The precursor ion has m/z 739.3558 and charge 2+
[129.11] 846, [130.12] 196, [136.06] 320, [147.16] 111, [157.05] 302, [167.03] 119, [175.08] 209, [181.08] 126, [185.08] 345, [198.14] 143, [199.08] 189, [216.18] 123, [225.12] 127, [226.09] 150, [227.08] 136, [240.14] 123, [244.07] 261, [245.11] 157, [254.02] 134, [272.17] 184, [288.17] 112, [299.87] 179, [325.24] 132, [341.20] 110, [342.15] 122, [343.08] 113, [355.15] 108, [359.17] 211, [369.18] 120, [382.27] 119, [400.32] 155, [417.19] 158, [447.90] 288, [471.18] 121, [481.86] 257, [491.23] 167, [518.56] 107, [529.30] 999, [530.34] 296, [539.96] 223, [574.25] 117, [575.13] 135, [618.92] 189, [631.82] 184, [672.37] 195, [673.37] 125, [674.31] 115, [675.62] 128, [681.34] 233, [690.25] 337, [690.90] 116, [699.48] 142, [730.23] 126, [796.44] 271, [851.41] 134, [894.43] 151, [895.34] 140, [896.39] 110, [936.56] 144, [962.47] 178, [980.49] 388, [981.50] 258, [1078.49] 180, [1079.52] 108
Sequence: no peptide assigned
Measured neutral mass: 1476.697 Da

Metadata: The analysed material came from Mus musculus. Measurements were performed with Orbitrap Fusion Lumos as the instrument. Fragments were measured at unit resolution, so match them within 0.5 m/z.